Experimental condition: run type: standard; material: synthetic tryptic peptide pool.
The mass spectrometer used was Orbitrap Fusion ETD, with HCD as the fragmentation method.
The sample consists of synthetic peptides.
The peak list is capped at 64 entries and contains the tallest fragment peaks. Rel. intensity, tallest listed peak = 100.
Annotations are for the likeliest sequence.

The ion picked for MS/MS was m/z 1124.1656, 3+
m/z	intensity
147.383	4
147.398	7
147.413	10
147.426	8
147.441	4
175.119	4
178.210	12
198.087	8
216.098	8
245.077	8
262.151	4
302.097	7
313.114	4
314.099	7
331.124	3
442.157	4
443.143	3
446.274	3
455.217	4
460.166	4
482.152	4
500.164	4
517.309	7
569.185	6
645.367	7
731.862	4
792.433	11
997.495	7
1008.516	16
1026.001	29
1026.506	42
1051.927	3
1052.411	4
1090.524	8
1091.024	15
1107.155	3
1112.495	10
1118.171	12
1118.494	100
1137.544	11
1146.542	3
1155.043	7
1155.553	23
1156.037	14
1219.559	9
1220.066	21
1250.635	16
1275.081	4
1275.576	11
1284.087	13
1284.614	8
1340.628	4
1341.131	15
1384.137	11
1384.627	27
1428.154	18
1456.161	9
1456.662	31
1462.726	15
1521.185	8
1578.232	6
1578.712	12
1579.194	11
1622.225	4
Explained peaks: y1 +R (175.119), y2 +S (262.151), y4 +AI (446.274), y5 +A (517.309), y6 +Q (645.367), y7 +F (792.433), y9 +SE (1008.516), y10 +E (1137.544), y11 +L (1250.635), y13 +PD (1462.726), y13++ (731.862), y17++ (997.495), y18++ +G (1026.001), y19++ +E (1090.524), y20++ +E (1155.043), y21++ +E (1219.559), y23++ +NQ (1340.628), y24++ +S (1384.137), y26++ +GS (1456.161), b2 +QS (216.098), b3 +D (331.124), b4 +E (460.166), y20-NH3++ (1146.542), y22-NH3++ (1275.081), b2-H2O (198.087), b3-H2O (313.114), b3-NH3 (314.099), b4-H2O (442.157), b4-NH3 (443.143), b5-NH3 (500.164), b19-H2O++ (1051.927), b19-NH3++ (1052.411), precursor-H2O+++ (1118.171), precursor-NH3+++ (1118.494), internal-DE (245.077), internal-DEG (302.097), internal-PDLE (455.217), y18++ isotope (1026.506), y19++ isotope (1091.024), y21++ isotope (1220.066), y24++ isotope (1384.627)
Proposed peptide: QSDEGSSNQEEEGPRMFPDLESEFQAAISR
Certainty: confident
Runners-up: -
Calculated mass: 3369.4692 Da; Precursor error: +1.7 ppm; Explained intensity: 66%; Precursor neutral mass: 3369.475 Da; Residues the ladder does not order: Q1-S2, G5-S6, N8-Q9, P14-F17, P18-D19, S22-E23, A27-I28